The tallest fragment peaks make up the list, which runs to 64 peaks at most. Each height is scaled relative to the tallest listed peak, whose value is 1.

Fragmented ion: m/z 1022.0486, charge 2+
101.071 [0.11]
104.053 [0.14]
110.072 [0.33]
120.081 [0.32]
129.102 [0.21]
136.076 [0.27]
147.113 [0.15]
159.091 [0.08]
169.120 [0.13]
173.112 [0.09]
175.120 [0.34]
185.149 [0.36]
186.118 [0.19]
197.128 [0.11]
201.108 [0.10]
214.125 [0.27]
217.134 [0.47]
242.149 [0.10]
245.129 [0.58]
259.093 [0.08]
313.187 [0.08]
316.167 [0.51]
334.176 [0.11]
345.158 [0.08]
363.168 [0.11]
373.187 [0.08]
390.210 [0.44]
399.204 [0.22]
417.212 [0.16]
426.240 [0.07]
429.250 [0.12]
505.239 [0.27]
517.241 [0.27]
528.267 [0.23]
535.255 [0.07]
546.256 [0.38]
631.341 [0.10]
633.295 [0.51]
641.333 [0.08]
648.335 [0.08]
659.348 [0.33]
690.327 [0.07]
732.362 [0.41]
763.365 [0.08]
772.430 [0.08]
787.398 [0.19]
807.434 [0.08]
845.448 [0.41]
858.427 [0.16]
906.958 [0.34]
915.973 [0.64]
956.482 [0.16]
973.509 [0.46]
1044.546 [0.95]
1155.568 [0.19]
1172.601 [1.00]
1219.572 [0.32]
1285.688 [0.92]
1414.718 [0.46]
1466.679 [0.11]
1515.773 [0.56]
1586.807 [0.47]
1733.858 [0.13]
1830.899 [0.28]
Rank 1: LVPFATELQAQLVQDSQR
Certainty: firm, 99%
Molecular formula: C90H147N25O29
Precursor error: +1.5 ppm
Matched intensity: 68%
Order not fixed by the main ion series: L1-V2, S16-Q17
What each peak is:
101.071 [0.11] "imm. Q"
104.053 [0.14] "?"
110.072 [0.33] "?"
120.081 [0.32] "imm. F"
129.102 [0.21] "?"
136.076 [0.27] "?"
147.113 [0.15] "?"
159.091 [0.08] "?"
169.120 [0.13] "?"
173.112 [0.09] "?"
175.120 [0.34] "y1"
185.149 [0.36] "?"
186.118 [0.19] "?"
197.128 [0.11] "internal-VP"
201.108 [0.10] "?"
214.125 [0.27] "?"
217.134 [0.47] "internal-PF-CO"
242.149 [0.10] "internal-LQ"
245.129 [0.58] "internal-PF"
259.093 [0.08] "?"
313.187 [0.08] "internal-LQA"
316.167 [0.51] "internal-PFA"
334.176 [0.11] "?"
345.158 [0.08] "?"
363.168 [0.11] "?"
373.187 [0.08] "y3-NH3"
390.210 [0.44] "y3"
399.204 [0.22] "?"
417.212 [0.16] "internal-PFAT"
426.240 [0.07] "?"
429.250 [0.12] "?"
505.239 [0.27] "y4"
517.241 [0.27] "?"
528.267 [0.23] "?"
535.255 [0.07] "?"
546.256 [0.38] "internal-PFATE"
631.341 [0.10] "?"
633.295 [0.51] "y5"
641.333 [0.08] "?"
648.335 [0.08] "?"
659.348 [0.33] "?"
690.327 [0.07] "?"
732.362 [0.41] "y6"
763.365 [0.08] "?"
772.430 [0.08] "?"
787.398 [0.19] "?"
807.434 [0.08] "?"
845.448 [0.41] "y7"
858.427 [0.16] "y15-H2O++"
906.958 [0.34] "y16-H2O++"
915.973 [0.64] "y16++"
956.482 [0.16] "y8-NH3"
973.509 [0.46] "y8"
1044.546 [0.95] "y9"
1155.568 [0.19] "y10-NH3"
1172.601 [1.00] "y10"
1219.572 [0.32] "?"
1285.688 [0.92] "y11"
1414.718 [0.46] "y12"
1466.679 [0.11] "?"
1515.773 [0.56] "y13"
1586.807 [0.47] "y14"
1733.858 [0.13] "y15"
1830.899 [0.28] "?"

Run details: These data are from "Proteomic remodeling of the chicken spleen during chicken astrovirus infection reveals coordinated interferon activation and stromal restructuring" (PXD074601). Origin (species): Gallus gallus. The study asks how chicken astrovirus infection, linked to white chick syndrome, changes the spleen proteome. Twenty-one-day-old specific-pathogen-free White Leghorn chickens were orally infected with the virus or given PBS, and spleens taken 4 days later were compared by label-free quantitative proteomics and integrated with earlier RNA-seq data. Sample details: strain: specific-pathogen-free White Leghorn; material: spleen; time: 4 days post-infection. Peptides were produced with trypsin as the protease. The instrument in this experiment was Q Exactive.